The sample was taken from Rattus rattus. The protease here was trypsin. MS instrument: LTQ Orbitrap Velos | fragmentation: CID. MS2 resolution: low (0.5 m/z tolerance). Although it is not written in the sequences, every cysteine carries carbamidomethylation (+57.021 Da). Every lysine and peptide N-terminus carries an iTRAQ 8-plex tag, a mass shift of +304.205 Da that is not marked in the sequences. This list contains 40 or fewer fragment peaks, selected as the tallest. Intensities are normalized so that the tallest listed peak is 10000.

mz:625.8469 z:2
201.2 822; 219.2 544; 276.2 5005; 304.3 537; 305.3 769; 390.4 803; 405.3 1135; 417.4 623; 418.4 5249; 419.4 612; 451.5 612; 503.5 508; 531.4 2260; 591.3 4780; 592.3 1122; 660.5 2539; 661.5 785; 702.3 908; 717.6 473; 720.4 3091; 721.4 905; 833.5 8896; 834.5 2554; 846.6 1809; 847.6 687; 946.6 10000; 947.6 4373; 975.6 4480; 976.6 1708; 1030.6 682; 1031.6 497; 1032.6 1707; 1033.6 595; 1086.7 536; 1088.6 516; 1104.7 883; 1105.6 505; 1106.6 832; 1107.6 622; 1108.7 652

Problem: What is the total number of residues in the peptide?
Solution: Its length is 8 residues.

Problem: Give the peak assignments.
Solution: y2 +TR (276.2), y3 +E (405.3), y5 +GE (591.3), y6 +E (720.4), y7 +L (833.5), y7^2 (417.4), b1 +L (418.4), b2 +L (531.4), b3 +E (660.5), b4 +G (717.6), b5 +E (846.6), b6 +E (975.6), y6-18 (702.3), a1 (390.4), a2 (503.5), b1 13C (419.4), y5 13C (592.3), b3 13C (661.5), y6 13C (721.4), y7 13C (834.5), b5 13C (847.6), b6 13C (976.6)

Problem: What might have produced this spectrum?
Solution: LLEGEETR (near certain, 99%)